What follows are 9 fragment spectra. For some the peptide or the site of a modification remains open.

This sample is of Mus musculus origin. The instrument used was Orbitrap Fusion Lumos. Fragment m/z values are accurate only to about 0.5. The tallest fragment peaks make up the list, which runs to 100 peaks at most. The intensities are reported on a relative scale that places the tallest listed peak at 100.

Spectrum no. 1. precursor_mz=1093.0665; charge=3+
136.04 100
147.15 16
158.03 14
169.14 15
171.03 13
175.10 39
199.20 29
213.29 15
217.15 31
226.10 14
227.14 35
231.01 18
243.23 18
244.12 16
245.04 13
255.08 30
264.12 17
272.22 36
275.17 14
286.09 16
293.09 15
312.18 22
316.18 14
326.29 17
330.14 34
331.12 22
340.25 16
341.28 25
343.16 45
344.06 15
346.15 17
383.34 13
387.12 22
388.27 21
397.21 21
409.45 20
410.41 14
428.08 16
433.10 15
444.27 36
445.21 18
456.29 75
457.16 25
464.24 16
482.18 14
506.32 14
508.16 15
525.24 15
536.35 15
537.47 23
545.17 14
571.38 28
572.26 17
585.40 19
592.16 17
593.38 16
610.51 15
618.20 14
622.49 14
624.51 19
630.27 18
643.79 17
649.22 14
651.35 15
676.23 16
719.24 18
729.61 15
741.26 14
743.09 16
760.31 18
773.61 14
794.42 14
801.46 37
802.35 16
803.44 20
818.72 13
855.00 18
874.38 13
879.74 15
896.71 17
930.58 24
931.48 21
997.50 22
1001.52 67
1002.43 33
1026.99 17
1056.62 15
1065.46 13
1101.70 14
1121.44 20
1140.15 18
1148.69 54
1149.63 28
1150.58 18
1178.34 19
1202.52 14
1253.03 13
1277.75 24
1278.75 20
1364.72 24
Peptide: TDS[+79.9663]THS[+79.9663]SNES[+79.9663]EYTFSSEFAETEDIAPR (0.15); alternatively TDS[+79.9663]THS[+79.9663]S[+79.9663]NESEYTFSSEFAETEDIAPR (0.15); alternatively TDS[+79.9663]THSS[+79.9663]NES[+79.9663]EYTFSSEFAETEDIAPR (0.10); alternatively TDST[+79.9663]HS[+79.9663]SNES[+79.9663]EYTFSSEFAETEDIAPR (0.05)
Fragment matches (best match): 136.04 = immonium Y; 456.29 = y4; 1001.52 = y9; 1148.69 = y10; 343.16 = y3; 175.10 = y1; 801.46 = y7; 272.22 = y2; 1002.43 = y9 iso1; 217.15 = b2; 1149.63 = y10 iso1; 571.38 = y5; 457.16 = y4 iso1; 930.58 = y8; 1277.75 = y11; 1364.72 = y12; 387.12 = b4-H3PO4; 1278.75 = y11 iso1; 346.15 = b6-H3PO4²⁺; 643.79 = b10²⁺; 802.35 = y7 iso1; 1065.46 = b17²⁺

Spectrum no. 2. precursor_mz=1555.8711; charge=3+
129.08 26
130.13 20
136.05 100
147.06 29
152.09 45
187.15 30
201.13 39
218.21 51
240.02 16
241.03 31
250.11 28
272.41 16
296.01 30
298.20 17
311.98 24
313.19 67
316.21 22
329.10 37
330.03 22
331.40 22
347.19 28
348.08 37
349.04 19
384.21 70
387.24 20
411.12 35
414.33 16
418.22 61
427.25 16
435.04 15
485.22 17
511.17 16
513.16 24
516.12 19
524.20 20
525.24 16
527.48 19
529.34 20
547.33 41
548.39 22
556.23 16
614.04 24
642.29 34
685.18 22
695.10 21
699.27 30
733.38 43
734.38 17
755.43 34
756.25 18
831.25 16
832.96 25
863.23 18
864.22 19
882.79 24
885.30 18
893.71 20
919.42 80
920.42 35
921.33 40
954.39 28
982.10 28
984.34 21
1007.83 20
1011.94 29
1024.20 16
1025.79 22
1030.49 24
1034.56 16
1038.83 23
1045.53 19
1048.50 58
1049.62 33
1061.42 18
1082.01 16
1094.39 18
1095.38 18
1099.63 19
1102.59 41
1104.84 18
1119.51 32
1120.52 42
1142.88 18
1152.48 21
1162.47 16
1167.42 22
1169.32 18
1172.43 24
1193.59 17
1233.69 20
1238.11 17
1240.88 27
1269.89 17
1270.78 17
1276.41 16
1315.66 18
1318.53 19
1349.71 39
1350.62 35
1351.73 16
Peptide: not identified

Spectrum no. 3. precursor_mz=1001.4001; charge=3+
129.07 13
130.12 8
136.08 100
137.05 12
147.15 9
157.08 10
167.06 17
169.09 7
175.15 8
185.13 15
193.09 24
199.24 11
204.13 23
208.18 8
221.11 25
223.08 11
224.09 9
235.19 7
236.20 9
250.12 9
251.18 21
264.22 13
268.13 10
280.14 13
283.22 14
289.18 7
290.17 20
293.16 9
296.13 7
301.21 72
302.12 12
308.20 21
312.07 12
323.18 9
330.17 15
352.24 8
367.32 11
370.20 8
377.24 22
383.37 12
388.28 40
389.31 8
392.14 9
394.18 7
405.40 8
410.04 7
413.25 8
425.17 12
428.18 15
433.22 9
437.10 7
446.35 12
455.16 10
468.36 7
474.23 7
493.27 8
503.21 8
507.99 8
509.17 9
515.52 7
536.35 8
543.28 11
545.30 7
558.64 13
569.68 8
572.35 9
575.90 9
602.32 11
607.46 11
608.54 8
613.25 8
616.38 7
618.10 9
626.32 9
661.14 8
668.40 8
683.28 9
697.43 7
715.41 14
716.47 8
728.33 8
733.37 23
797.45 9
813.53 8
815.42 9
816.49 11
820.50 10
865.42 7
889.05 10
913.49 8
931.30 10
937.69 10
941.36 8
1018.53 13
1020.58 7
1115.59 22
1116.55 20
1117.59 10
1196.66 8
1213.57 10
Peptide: GYS[+79.9663]YFTGSSPPLS[+79.9663]PSTPS[+79.9663]ESPTFSPGK (0.45); alternatively GYSYFTGSS[+79.9663]PPLS[+79.9663]PSTPSESPTFS[+79.9663]PGK (0.15); alternatively GYS[+79.9663]YFTGSSPPLS[+79.9663]PSTPSES[+79.9663]PTFSPGK (0.15); alternatively GYSYFT[+79.9663]GSSPPLS[+79.9663]PSTPSESPTFS[+79.9663]PGK (0.05)
Fragment matches (best match): 136.08 = immonium Y; 301.21 = y3; 388.28 = y4; 221.11 = b2; 193.09 = a2; 204.13 = y2; 733.37 = y7; 1115.59 = y11-H3PO4; 290.17 = b3-H3PO4; 715.41 = y7-H2O; 283.22 = y3-H2O; 1018.53 = y10-H3PO4 or b18-H2O²⁺; 129.07 = y1-H2O; 607.46 = y11²⁺; 1213.57 = y11; 820.50 = y8; 268.13 = y5²⁺; 147.15 = y1; 370.20 = y4-H2O or b3-H2O; 389.31 = y4 iso1

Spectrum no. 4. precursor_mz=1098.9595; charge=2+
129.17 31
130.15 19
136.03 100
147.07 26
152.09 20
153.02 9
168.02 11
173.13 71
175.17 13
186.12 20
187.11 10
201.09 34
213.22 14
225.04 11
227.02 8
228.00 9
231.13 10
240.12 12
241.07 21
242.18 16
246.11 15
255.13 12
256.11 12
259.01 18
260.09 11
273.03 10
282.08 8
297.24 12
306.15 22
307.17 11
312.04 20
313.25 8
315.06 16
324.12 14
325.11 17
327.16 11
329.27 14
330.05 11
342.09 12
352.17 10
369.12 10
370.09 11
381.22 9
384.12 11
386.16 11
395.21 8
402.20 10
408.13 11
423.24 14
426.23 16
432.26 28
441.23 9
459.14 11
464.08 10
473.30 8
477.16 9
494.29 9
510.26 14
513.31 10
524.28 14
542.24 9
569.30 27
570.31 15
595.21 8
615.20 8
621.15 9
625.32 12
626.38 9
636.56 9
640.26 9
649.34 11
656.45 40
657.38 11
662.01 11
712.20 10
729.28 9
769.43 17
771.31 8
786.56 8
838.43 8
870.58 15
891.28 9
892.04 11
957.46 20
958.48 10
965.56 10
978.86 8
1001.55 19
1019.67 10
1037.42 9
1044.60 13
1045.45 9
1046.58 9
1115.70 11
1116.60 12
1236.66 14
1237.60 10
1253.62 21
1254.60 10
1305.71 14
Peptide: SIQGSS[+79.9663]TSSS[+79.9663]ASSTLSHGEVK (0.20); alternatively SIQGSS[+79.9663]TS[+79.9663]SSASSTLSHGEVK (0.20); alternatively SIQGSS[+79.9663]TSS[+79.9663]SASSTLSHGEVK (0.15); alternatively SIQGSS[+79.9663]T[+79.9663]SSSASSTLSHGEVK (0.15)
Fragment matches (best match): 173.13 = a2; 656.45 = y6; 201.09 = b2; 129.17 = y1-H2O; 432.26 = y4; 569.30 = y5; 147.07 = y1; 957.46 = y9; 312.04 = b3-NH3; 769.43 = y7; 246.11 = y2; 870.58 = y8; 329.27 = b3; 1044.60 = y10; 386.16 = b4; 657.38 = y6 iso1; 958.48 = y9 iso1; 369.12 = b4-NH3; 542.24 = b6-H3PO4; 1045.45 = y10 iso1; 640.26 = b6; 473.30 = b5

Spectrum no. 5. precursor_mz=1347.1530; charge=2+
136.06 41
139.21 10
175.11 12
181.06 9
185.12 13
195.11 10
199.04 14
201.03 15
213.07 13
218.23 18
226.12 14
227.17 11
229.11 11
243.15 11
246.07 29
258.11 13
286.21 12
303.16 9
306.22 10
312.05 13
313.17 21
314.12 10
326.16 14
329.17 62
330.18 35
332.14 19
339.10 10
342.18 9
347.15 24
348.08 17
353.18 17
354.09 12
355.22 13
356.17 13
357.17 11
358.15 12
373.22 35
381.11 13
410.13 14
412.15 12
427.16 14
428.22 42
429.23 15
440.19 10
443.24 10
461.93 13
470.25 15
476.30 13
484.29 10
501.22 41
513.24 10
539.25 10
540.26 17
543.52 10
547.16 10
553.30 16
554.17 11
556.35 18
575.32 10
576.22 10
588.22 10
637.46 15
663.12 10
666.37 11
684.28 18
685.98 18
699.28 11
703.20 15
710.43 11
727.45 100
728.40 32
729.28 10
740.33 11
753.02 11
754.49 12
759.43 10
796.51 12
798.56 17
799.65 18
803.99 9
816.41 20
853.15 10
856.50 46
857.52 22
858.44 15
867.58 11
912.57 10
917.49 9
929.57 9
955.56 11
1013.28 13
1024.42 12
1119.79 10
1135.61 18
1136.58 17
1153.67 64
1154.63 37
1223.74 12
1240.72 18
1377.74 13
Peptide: unknown

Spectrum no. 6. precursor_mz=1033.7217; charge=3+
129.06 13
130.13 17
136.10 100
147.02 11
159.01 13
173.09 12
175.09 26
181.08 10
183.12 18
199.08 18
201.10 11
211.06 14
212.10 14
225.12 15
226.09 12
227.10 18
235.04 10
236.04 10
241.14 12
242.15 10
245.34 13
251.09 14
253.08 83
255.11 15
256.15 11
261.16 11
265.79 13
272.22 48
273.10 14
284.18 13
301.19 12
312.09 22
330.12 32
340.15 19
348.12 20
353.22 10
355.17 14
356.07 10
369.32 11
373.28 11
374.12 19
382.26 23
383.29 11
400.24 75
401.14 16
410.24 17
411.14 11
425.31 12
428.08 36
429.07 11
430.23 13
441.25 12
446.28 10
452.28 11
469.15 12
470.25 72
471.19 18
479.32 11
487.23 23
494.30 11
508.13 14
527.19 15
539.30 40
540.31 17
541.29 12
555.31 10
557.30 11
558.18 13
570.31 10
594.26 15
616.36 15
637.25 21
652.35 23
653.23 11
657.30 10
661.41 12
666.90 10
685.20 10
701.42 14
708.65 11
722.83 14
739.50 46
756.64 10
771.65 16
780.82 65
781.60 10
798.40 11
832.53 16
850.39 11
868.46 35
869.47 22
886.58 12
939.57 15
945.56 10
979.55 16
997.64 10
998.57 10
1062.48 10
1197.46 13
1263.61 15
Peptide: DHFPIEEAEEEDT[+79.9663]S[+79.9663]S[+79.9663]QEESISPTPR (0.25); alternatively DHFPIEEAEEEDTS[+79.9663]S[+79.9663]QEESIS[+79.9663]PTPR (0.25); alternatively DHFPIEEAEEEDT[+79.9663]S[+79.9663]SQEESIS[+79.9663]PTPR (0.10); alternatively DHFPIEEAEEEDT[+79.9663]SS[+79.9663]QEESIS[+79.9663]PTPR (0.10)
Fragment matches (best match): 253.08 = b2; 400.24 = b3; 470.25 = y4; 780.82 = y13-H3PO4²⁺; 272.22 = y2; 739.50 = y12²⁺ or b6; 539.30 = y5-H2O; 868.46 = b7; 175.09 = y1; 869.47 = b7 iso1; 471.19 = y4 iso1; 540.31 = y5-H2O iso1; 401.14 = b3 iso1; 939.57 = b8; 225.12 = a2; 1197.46 = b10; 886.58 = y8; 452.28 = y4-H2O; 557.30 = y5; 850.39 = b7-H2O; 373.28 = y3

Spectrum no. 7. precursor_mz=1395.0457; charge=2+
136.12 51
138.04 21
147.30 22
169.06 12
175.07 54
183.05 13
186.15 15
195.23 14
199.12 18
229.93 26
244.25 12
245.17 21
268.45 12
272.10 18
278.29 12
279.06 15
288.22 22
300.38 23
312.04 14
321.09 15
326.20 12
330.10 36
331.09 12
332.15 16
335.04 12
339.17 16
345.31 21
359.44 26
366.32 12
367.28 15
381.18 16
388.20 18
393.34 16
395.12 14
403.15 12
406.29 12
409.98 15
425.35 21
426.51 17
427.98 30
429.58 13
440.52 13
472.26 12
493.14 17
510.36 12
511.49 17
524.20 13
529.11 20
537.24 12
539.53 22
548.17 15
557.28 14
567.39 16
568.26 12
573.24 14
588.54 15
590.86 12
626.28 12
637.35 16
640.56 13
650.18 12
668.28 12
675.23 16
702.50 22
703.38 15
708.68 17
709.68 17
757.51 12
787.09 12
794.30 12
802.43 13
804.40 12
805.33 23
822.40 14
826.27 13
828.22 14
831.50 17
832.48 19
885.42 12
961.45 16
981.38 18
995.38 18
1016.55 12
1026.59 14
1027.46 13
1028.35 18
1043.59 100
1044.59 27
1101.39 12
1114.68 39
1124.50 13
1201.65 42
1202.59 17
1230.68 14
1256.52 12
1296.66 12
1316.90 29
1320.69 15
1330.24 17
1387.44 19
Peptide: S[+79.9663]SSNESFSSNQS[+79.9663]ADSAPDEETLALR (0.20); alternatively SSS[+79.9663]NESFSSNQS[+79.9663]ADSAPDEETLALR (0.15); alternatively SS[+79.9663]SNESFSSNQS[+79.9663]ADSAPDEETLALR (0.10); alternatively S[+79.9663]SSNESFSS[+79.9663]NQSADSAPDEETLALR (0.05)
Fragment matches (best match): 1043.59 = y9; 175.07 = y1; 1201.65 = y11; 1114.68 = y10; 1044.59 = y9 iso1; 359.44 = y3; 702.50 = y6; 288.22 = y2; 831.50 = y7; 1202.59 = y11 iso1; 557.28 = a5; 573.24 = y5; 1026.59 = y9-NH3; 472.26 = y4; 244.25 = b3-H3PO4

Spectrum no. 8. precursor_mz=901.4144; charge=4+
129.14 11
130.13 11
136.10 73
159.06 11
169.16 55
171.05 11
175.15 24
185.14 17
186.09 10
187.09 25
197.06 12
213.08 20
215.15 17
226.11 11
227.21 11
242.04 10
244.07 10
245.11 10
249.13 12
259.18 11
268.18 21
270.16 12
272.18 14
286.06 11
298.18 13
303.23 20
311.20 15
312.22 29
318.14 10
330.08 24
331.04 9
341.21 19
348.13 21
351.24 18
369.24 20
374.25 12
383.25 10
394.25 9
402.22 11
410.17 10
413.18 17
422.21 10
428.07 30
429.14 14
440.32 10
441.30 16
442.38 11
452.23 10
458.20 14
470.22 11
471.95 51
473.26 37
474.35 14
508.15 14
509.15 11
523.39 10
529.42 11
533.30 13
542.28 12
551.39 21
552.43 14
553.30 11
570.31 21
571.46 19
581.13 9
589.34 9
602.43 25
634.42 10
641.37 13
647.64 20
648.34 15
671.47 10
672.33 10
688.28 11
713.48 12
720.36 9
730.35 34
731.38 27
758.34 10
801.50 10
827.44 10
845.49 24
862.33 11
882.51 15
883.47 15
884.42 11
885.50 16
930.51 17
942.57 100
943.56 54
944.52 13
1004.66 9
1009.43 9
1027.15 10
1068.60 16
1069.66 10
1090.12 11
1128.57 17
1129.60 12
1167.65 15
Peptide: none found

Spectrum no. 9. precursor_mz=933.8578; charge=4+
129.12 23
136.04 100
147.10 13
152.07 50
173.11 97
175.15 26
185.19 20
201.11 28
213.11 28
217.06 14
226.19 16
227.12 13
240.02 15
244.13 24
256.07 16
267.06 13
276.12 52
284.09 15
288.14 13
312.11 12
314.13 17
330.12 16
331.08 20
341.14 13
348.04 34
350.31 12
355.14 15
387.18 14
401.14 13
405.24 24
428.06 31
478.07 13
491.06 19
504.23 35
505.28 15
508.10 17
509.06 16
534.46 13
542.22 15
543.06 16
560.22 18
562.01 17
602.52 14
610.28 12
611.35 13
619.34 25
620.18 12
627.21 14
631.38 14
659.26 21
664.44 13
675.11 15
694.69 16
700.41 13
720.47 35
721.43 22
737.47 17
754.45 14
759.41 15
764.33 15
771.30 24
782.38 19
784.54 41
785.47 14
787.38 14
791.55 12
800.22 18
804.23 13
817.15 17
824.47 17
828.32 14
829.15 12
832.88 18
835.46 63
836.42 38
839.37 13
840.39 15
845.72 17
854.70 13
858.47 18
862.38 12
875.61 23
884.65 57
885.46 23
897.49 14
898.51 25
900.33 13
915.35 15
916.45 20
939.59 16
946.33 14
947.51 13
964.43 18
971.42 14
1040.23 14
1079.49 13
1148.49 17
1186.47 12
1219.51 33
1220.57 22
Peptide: no confident match